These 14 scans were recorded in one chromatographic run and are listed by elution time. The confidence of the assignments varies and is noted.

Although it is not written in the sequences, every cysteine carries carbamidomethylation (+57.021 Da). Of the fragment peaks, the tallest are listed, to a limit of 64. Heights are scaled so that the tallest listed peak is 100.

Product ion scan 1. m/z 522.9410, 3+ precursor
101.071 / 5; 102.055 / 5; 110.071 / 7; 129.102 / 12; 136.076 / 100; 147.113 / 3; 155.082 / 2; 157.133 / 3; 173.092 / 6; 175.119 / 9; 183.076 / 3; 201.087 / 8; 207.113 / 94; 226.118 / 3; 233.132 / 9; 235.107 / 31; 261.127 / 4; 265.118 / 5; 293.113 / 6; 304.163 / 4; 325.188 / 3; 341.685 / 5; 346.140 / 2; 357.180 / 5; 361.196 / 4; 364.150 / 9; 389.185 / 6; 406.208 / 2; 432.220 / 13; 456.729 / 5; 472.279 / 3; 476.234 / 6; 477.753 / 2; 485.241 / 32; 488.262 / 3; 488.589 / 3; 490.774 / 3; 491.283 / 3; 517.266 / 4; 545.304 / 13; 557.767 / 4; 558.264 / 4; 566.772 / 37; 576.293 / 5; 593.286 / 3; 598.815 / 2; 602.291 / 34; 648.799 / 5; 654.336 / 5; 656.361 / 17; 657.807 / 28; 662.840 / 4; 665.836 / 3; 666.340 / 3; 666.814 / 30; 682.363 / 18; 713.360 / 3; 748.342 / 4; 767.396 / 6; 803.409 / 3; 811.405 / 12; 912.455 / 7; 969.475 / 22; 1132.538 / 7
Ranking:
* NKQEIAGIHAAMQR | strong, 90%
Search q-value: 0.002
Protein match: Aminopeptidase P family protein (DWX27_16935, A0A415AEP2)
Order taken from the database: N1-K2, E4-I5, A6-I8, A10-Q13
Annotated peaks: 175.119 is y(1), 576.293 is y(5), 357.180 is y(6)++, 477.753 is y(9)++, 598.815 is y(11)++, 662.840 is y(12)++, 654.336 is y(12)-NH3++, 226.118 is b(2)-NH3, 517.266 is precursor-NH3+++, 101.071 is immonium Q, 102.055 is immonium E, 110.071 is immonium H
Apparently also in the isolation window: AYEAYGTEHIQER [z=3] - 235.107 is b(2), 304.163 is y(2), 364.150 is b(3), 432.220 is y(3), 545.304 is y(4), 682.363 is y(5), 811.405 is y(6), 912.455 is y(7), 969.475 is y(8), 1132.538 is y(9)

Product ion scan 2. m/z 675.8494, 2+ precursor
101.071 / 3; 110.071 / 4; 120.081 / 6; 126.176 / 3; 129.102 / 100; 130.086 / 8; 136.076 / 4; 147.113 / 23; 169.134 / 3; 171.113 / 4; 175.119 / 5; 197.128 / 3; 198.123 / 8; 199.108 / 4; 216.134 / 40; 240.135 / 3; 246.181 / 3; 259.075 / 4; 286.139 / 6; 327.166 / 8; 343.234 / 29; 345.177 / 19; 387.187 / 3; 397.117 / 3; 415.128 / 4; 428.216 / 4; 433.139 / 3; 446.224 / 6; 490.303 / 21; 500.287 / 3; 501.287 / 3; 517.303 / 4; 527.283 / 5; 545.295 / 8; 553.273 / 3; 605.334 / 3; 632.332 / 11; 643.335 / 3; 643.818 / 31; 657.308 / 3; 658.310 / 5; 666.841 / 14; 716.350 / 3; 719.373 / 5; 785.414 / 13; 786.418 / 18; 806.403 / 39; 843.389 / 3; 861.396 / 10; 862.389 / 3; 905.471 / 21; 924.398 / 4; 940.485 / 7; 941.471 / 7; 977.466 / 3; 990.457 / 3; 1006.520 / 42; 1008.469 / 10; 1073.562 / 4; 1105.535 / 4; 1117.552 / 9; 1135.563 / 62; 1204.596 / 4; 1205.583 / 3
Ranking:
* SKETVSNDFPVK | very strong, 99%
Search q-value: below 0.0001
Order taken from the database: S1-K2
Annotated peaks: 147.113 is y(1), 246.181 is y(2), 343.234 is y(3), 490.303 is y(4), 605.334 is y(5), 719.373 is y(6), 806.403 is y(7), 905.471 is y(8), 1006.520 is y(9), 1135.563 is y(10), 216.134 is b(2), 345.177 is b(3), 446.224 is b(4), 545.295 is b(5), 861.396 is b(8), 1008.469 is b(9), 129.102 is y(1)-H2O, 130.086 is y(1)-NH3, 1117.552 is y(10)-H2O, 198.123 is b(2)-H2O, 199.108 is b(2)-NH3, 327.166 is b(3)-H2O, 428.216 is b(4)-H2O, 527.283 is b(5)-H2O, 843.389 is b(8)-H2O, 990.457 is b(9)-H2O, 666.841 is precursor-H2O++, 169.134 is int. PV-CO, 197.128 is int. PV, 120.081 is immonium F

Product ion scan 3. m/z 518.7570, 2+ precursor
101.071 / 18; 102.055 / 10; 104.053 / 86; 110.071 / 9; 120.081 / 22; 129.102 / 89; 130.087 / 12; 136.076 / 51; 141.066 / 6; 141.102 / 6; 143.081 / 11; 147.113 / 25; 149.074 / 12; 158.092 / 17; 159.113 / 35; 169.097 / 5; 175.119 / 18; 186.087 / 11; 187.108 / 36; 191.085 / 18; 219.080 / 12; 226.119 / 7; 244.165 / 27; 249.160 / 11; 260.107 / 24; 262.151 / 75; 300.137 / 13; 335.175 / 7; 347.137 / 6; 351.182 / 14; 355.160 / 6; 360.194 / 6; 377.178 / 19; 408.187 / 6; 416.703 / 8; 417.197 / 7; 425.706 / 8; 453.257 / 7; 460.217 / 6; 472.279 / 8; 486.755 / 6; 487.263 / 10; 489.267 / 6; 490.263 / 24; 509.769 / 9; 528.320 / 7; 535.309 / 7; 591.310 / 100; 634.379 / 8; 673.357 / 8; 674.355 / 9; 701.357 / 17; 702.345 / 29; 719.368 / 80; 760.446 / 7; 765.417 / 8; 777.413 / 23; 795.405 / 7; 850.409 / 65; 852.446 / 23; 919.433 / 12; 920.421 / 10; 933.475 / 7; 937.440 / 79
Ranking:
* VSMQTIDSR | very strong, 99%
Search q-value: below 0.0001
Order taken from the database: none
Annotated peaks: 175.119 is y(1), 262.151 is y(2), 377.178 is y(3), 490.263 is y(4), 591.310 is y(5), 719.368 is y(6), 850.409 is y(7), 425.706 is y(7)++, 937.440 is y(8), 187.108 is b(2), 158.092 is y(1)-NH3, 701.357 is y(6)-H2O, 702.345 is y(6)-NH3, 351.182 is y(6)-H2O++, 416.703 is y(7)-H2O++, 417.197 is y(7)-NH3++, 919.433 is y(8)-H2O, 920.421 is y(8)-NH3, 460.217 is y(8)-H2O++, 169.097 is b(2)-H2O, 300.137 is b(3)-H2O, 159.113 is a(2), 191.085 is int. SM-CO, 219.080 is int. SM, 260.107 is int. MQ, 347.137 is int. SMQ, 101.071 is immonium Q, 104.053 is immonium M

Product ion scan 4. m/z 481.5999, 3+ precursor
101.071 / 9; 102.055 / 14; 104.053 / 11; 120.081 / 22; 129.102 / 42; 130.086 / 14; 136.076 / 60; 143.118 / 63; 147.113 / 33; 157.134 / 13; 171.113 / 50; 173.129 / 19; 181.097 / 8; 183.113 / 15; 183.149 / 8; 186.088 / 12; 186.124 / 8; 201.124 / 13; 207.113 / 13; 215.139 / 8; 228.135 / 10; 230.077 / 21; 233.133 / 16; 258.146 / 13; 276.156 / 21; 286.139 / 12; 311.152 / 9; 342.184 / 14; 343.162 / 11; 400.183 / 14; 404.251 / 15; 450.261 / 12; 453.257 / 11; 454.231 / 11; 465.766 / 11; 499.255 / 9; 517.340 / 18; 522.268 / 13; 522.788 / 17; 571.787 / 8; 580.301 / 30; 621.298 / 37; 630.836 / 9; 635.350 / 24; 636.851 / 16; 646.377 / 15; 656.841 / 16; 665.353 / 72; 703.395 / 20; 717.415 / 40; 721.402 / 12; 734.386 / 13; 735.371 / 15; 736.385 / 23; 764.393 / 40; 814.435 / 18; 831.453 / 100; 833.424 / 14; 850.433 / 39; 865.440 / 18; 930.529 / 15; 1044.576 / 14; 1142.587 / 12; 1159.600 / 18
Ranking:
* IGLDNVNAELKEK | very strong, 99%
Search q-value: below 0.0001
Order taken from the database: none
Annotated peaks: 147.113 is y(1), 276.156 is y(2), 404.251 is y(3), 517.340 is y(4), 646.377 is y(5), 717.415 is y(6), 831.453 is y(7), 930.529 is y(8), 465.766 is y(8)++, 1044.576 is y(9), 522.788 is y(9)++, 1159.600 is y(10), 580.301 is y(10)++, 636.851 is y(11)++, 665.353 is y(12)++, 171.113 is b(2), 129.102 is y(1)-H2O, 130.086 is y(1)-NH3, 258.146 is y(2)-H2O, 814.435 is y(7)-NH3, 571.787 is y(10)-NH3++, 656.841 is y(12)-NH3++, 143.118 is a(2), 186.088 is int. NA, 230.077 is int. DN, 286.139 is int. GLD, 343.162 is int. LDN, 400.183 is int. GLDN, 102.055 is immonium E

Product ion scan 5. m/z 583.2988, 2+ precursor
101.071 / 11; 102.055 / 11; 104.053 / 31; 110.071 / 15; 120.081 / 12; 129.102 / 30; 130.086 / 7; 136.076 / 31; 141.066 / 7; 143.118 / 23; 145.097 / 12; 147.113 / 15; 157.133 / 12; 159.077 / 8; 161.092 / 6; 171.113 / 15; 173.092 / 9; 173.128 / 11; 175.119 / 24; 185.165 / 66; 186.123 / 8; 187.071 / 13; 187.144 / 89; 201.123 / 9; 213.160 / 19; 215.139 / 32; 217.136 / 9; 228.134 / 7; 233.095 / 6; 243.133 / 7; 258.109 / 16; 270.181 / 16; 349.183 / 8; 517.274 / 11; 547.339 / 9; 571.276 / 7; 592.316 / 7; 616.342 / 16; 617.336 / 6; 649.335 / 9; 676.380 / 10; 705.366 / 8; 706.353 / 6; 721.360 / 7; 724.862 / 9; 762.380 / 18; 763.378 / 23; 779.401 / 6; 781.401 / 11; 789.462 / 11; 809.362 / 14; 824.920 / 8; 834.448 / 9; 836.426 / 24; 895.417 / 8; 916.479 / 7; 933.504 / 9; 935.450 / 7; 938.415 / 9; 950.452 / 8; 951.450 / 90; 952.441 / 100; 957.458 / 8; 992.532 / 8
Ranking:
* TLDGYVINDR | very strong, 99%
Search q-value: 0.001
Order taken from the database: T1-L2, I7-D9
Annotated peaks: 175.119 is y(1), 517.274 is y(4), 616.342 is y(5), 779.401 is y(6), 836.426 is y(7), 951.450 is y(8), 215.139 is b(2), 762.380 is y(6)-NH3, 187.144 is a(2), 136.076 is immonium Y

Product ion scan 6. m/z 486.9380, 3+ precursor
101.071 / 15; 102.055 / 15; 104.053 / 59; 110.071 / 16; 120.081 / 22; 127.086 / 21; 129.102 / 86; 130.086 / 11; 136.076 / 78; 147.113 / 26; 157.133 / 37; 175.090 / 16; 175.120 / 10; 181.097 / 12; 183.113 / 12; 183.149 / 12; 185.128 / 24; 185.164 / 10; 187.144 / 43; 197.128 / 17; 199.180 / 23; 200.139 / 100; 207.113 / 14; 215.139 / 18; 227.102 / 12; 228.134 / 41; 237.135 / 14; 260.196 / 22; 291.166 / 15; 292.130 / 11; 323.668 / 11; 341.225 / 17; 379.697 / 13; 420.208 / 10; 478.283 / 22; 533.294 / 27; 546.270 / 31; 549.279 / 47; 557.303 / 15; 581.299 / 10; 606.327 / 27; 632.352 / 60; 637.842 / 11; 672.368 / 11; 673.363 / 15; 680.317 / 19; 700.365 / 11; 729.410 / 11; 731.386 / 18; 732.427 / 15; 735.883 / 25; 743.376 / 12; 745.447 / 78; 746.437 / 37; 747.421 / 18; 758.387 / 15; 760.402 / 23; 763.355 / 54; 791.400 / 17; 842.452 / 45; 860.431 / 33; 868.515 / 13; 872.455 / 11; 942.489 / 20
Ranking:
* IAILM(+15.99)DTKGPEVR | strong, 90%
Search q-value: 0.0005
Order taken from the database: I1-A2, L4-D6, T7-K8, G9-V12
Annotated peaks: 175.120 is y(1), 557.303 is y(5), 581.299 is y(10)++, 637.842 is y(11)++, 185.128 is b(2), 673.363 is b(6), 942.489 is b(9)-NH3, 157.133 is a(2), 102.055 is immonium E, 104.053 is immonium M

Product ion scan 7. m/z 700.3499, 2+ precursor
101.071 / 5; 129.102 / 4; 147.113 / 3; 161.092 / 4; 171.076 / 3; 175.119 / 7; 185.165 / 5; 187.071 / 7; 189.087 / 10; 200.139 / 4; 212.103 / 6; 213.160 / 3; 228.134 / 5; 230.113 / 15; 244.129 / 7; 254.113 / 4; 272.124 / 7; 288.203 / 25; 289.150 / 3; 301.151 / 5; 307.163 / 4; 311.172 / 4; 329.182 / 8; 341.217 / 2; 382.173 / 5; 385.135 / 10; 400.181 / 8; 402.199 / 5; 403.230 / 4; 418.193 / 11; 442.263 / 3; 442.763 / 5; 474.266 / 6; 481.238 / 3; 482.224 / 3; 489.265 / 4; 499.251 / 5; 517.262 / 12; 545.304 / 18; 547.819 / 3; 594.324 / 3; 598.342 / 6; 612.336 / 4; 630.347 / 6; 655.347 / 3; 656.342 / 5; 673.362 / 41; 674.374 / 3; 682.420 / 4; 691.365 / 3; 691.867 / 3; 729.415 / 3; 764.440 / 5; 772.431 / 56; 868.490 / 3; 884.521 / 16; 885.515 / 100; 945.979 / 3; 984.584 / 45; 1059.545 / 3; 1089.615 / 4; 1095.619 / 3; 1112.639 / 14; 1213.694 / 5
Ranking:
* (-17.03)-QSGEMPLERLEK | weak, 55%
* other | weak, 45%
Annotated peaks: 147.113 is y(1), 674.374 is y(5), 884.521 is y(7), 442.763 is y(7)++, 385.135 is b(4), 129.102 is y(1)-H2O, 171.076 is a(2), 101.071 is immonium Q

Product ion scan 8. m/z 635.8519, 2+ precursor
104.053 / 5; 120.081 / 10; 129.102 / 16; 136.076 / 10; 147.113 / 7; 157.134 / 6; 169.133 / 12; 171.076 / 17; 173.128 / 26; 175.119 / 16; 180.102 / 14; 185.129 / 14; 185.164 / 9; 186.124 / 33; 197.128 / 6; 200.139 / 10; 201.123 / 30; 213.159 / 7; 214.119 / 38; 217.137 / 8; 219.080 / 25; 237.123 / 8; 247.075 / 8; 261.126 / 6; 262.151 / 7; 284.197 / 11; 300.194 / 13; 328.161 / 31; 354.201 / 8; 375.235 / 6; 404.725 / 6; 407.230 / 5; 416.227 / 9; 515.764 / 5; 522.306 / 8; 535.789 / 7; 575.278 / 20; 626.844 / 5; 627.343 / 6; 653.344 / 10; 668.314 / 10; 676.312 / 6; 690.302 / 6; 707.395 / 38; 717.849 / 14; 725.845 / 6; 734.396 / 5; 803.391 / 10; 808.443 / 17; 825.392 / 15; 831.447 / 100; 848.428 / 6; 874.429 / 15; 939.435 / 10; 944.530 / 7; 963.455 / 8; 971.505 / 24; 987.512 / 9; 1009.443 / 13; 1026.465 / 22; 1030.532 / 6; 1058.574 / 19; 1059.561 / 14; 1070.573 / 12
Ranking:
* LAVLAIDPSSER | strong, 90%
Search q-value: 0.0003
Order taken from the database: L1-A2, P8-E11
Annotated peaks: 175.119 is y(1), 575.278 is y(5), 690.302 is y(6), 803.391 is y(7), 874.429 is y(8), 987.512 is y(9), 185.129 is b(2), 284.197 is b(3), 157.134 is a(2), 626.844 is precursor-H2O++, 627.343 is precursor-NH3++
Apparently also in the isolation window: DMSNGDMFLSR [z=2] - 247.075 is b(2), 262.151 is y(2), 375.235 is y(3), 522.306 is y(4), 653.344 is y(5), 825.392 is y(7), 939.435 is y(8), 1026.465 is y(9)

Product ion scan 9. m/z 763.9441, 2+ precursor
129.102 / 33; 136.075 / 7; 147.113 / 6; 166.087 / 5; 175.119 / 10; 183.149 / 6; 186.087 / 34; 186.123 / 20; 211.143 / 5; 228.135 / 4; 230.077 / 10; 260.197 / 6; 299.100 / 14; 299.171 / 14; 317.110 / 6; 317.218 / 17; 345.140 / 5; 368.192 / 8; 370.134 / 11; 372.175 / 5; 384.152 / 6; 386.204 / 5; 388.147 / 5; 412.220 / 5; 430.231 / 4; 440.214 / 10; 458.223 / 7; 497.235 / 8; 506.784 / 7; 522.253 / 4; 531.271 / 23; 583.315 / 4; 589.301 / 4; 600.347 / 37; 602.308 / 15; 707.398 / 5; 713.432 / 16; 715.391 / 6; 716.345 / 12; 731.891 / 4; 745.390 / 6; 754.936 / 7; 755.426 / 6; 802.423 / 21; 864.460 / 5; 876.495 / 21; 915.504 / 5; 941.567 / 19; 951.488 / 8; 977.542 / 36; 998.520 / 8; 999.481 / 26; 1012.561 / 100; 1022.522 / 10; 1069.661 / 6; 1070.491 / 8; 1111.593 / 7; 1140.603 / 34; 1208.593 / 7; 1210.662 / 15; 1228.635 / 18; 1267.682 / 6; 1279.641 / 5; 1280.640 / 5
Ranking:
* GGETLKPSIDLVGKI | strong, 90%
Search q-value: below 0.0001
Protein match: Alkyl hydroperoxide reductase C (ahpC, A0A6N2WYC5)
Order taken from the database: G1-T4, P7-D10, K14-I15
Annotated peaks: 260.197 is y(2), 317.218 is y(3), 941.567 is y(9), 1069.661 is y(10), 345.140 is b(4), 458.223 is b(5), 998.520 is b(10), 1111.593 is b(11), 1210.662 is b(12), 1267.682 is b(13), 440.214 is b(5)-H2O, 430.231 is a(5), 754.936 is precursor-H2O++, 755.426 is precursor-NH3++
Apparently also in the isolation window: ANLSEPISLAPMQR [z=2] - 175.119 is y(1), 186.087 is b(2), 299.171 is b(3), 386.204 is b(4), 531.271 is y(4), 602.308 is y(5), 715.391 is y(6), 802.423 is y(7), 915.504 is y(8), 1012.561 is y(9), 1228.635 is y(11)

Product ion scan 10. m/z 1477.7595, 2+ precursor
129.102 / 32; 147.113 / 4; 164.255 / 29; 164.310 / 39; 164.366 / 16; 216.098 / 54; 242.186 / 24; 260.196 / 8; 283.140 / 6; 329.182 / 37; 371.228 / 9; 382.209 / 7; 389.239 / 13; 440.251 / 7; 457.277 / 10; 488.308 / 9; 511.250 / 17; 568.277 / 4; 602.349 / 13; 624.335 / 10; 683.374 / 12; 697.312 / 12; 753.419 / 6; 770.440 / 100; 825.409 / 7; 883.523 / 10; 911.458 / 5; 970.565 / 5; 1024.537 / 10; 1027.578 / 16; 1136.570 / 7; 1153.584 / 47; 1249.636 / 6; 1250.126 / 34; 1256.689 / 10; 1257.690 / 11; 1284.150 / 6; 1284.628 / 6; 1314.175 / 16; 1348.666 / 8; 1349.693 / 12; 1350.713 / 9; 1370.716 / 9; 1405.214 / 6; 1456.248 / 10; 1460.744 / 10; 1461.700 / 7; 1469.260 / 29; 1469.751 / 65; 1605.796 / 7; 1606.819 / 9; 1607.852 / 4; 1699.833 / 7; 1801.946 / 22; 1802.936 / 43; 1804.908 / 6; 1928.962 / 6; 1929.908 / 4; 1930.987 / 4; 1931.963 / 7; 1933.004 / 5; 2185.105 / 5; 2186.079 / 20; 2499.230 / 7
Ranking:
* TNLKPEGGNLEPVEGYTQGSLPANVEIK | very strong, 99%
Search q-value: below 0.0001
Order taken from the database: T1-N2, P5-E6, G7-N9, P12-V13, E14-Y16, T17-Q18, P22-A23
Annotated peaks: 147.113 is y(1), 260.196 is y(2), 389.239 is y(3), 488.308 is y(4), 602.349 is y(5), 770.440 is y(7), 883.523 is y(8), 970.565 is y(9), 1027.578 is y(10), 1256.689 is y(12), 1605.796 is y(15), 1801.946 is y(17), 1930.987 is y(18), 1136.570 is y(22)++, 1249.636 is y(24)++, 216.098 is b(2), 329.182 is b(3), 457.277 is b(4), 683.374 is b(6), 911.458 is b(9), 1024.537 is b(10), 1153.584 is b(11), 1349.693 is b(13), 129.102 is y(1)-H2O, 242.186 is y(2)-H2O, 371.228 is y(3)-H2O, 753.419 is y(7)-NH3, 440.251 is b(4)-NH3, 1460.744 is b(14)-H2O, 1469.260 is precursor-NH3++, 283.140 is int. PAN, 382.209 is int. PANV, 511.250 is int. PANVE, 624.335 is int. PANVEI, 1257.690 is y(12) iso1, 1469.751 is precursor-NH3++ iso1, 1802.936 is y(17) iso1

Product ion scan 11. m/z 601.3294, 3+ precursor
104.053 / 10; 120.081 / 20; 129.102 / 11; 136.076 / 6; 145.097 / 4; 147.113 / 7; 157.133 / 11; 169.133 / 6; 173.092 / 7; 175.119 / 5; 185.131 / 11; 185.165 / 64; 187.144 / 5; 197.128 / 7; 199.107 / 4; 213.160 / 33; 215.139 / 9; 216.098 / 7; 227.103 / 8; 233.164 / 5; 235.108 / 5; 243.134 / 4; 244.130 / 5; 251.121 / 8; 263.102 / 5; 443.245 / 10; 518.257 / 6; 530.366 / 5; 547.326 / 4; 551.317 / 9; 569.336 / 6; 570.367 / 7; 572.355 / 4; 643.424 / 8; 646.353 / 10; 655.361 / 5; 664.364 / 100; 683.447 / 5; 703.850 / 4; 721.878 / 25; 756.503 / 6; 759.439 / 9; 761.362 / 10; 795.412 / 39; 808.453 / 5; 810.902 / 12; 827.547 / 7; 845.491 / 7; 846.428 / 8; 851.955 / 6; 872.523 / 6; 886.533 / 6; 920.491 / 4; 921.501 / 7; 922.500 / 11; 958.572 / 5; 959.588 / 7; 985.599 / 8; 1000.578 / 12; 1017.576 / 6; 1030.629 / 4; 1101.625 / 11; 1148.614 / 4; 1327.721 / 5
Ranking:
* VLFDPETGALLKVDRE | very strong, 99%
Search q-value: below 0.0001
Order taken from the database: P5-E6, G8-A9, V13-E16
Annotated peaks: 518.257 is y(4), 646.353 is y(5), 759.439 is y(6), 872.523 is y(7), 1000.578 is y(9), 1101.625 is y(10), 551.317 is y(10)++, 1327.721 is y(12), 664.364 is y(12)++, 721.878 is y(13)++, 795.412 is y(14)++, 851.955 is y(15)++, 213.160 is b(2), 251.121 is y(4)-NH3++, 655.361 is y(12)-H2O++, 185.165 is a(2), 199.107 is int. PE-CO, 227.103 is int. PE, 235.108 is int. FD-CO, 263.102 is int. FD, 120.081 is immonium F
Apparently also in the isolation window: TAAYLLPVLNK [z=2] - 147.113 is y(1), 173.092 is b(2), 244.130 is b(3), 683.447 is y(6), 959.588 is y(8), 1030.629 is y(9)

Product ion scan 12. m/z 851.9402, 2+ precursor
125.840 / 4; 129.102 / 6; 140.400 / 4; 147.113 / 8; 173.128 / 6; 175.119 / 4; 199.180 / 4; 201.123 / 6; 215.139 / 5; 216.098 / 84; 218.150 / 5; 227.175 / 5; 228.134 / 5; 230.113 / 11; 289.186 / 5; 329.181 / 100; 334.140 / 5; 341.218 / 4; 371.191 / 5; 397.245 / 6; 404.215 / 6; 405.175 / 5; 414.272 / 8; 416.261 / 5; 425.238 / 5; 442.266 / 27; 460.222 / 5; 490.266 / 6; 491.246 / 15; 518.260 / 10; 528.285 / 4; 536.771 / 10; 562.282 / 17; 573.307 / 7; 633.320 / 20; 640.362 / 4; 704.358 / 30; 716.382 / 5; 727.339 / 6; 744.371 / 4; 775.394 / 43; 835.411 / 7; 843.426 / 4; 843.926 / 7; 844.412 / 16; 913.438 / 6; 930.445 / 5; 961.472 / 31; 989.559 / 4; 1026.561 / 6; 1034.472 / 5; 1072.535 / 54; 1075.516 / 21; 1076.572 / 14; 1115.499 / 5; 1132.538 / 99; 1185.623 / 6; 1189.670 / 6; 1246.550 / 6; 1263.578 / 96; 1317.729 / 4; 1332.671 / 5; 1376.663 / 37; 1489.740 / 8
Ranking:
* IAGEFLPCVFHVSAR | strong, 90%
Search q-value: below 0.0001
Order taken from the database: I1-E4, P7-V9, F10-A14
Annotated peaks: 175.119 is y(1), 716.382 is y(6), 1072.535 is y(9), 536.771 is y(9)++, 1185.623 is y(10), 371.191 is b(4), 518.260 is b(5), 490.266 is a(5), 843.426 is precursor-NH3++, 843.926 is precursor-NH3++ iso1
Apparently also in the isolation window: TNLLMGNWAAAASDAAK [z=2] - 147.113 is y(1), 216.098 is b(2), 218.150 is y(2), 289.186 is y(3), 329.181 is b(3), 404.215 is y(4), 442.266 is b(4), 491.246 is y(5), 562.282 is y(6), 573.307 is b(5), 633.320 is y(7), 704.358 is y(8), 744.371 is b(7), 775.394 is y(9), 930.445 is b(8), 961.472 is y(10), 1075.516 is y(11), 1132.538 is y(12), 1263.578 is y(13), 1376.663 is y(14), 1489.740 is y(15)

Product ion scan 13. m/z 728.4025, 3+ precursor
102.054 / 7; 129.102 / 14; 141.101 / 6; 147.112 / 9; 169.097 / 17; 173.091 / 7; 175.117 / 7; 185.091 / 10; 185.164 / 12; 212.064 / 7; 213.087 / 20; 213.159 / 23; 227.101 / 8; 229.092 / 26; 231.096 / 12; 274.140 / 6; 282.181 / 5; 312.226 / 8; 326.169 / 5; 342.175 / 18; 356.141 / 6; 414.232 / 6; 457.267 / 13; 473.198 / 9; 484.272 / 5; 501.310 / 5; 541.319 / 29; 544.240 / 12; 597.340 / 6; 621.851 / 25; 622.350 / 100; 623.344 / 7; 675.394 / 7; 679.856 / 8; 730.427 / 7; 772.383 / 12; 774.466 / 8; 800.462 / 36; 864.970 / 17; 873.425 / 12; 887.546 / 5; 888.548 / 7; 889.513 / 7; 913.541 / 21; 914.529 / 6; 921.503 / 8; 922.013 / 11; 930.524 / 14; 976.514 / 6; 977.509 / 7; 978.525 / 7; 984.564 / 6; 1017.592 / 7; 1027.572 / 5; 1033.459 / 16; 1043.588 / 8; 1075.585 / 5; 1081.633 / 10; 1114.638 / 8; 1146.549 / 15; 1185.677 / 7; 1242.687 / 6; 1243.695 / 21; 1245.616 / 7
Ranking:
* NNLLGNALANIVM(+15.99)ANGNKVVK | strong, 90%
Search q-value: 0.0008
Protein match: Arginine--tRNA ligase (argS, A0A6N2UXY6)
Order taken from the database: G5-I11, M13-V20
Annotated peaks: 147.112 is y(1), 976.514 is y(9), 1075.585 is y(10), 864.970 is y(17)++, 921.503 is y(18)++, 229.092 is b(2), 342.175 is b(3), 129.102 is y(1)-H2O, 889.513 is y(18)-CH4SO++, 212.064 is b(2)-NH3, 977.509 is b(10)-H2O

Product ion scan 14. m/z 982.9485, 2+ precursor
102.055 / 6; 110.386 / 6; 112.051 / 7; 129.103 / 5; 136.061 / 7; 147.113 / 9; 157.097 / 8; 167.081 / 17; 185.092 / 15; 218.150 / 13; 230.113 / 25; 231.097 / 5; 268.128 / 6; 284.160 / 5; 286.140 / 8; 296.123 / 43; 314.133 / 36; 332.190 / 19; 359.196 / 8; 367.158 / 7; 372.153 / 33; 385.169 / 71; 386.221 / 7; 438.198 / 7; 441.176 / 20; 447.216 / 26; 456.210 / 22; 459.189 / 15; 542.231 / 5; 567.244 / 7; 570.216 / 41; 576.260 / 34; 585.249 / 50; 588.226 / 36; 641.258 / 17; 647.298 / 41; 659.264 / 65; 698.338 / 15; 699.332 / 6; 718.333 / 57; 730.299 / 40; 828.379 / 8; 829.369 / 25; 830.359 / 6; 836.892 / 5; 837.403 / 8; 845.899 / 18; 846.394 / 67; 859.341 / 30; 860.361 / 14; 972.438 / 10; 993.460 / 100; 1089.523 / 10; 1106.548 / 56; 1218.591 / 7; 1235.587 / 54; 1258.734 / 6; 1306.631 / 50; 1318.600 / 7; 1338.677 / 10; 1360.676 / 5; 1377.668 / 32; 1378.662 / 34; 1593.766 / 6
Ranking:
* (-17.03)-QYPSEAAELFQAAEDNAK | very strong, 99%
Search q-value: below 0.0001
Order taken from the database: Q1-Y2
Annotated peaks: 147.113 is y(1), 218.150 is y(2), 332.190 is y(3), 447.216 is y(4), 576.260 is y(5), 647.298 is y(6), 718.333 is y(7), 846.394 is y(8), 993.460 is y(9), 1106.548 is y(10), 1235.587 is y(11), 1306.631 is y(12), 1377.668 is y(13), 1593.766 is y(15), 845.899 is y(16)++, 372.153 is b(3), 459.189 is b(4), 588.226 is b(5), 659.264 is b(6), 730.299 is b(7), 859.341 is b(8), 972.438 is b(9), 1318.600 is b(12), 129.103 is y(1)-H2O, 828.379 is y(8)-H2O, 829.369 is y(8)-NH3, 1089.523 is y(10)-NH3, 836.892 is y(16)-H2O++, 441.176 is b(4)-H2O, 570.216 is b(5)-H2O, 641.258 is b(6)-H2O, 157.097 is int. PS-CO, 167.081 is int. PS-H2O, 185.092 is int. PS, 296.123 is int. PSE-H2O, 314.133 is int. PSE, 385.169 is int. PSEA, 456.210 is int. PSEAA, 585.249 is int. PSEAAE, 102.055 is immonium E, 1378.662 is y(13) iso1

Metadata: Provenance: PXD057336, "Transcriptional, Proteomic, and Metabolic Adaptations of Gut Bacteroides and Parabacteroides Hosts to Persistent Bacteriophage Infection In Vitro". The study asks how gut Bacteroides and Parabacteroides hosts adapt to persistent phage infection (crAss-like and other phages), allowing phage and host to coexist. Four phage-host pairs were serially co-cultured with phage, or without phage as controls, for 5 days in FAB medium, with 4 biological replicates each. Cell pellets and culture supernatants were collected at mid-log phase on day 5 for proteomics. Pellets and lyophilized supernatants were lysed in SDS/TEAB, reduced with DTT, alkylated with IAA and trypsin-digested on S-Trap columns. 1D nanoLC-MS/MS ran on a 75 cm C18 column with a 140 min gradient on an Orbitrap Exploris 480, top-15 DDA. enzyme=trypsin. Instrument: Orbitrap Exploris 480, HCD.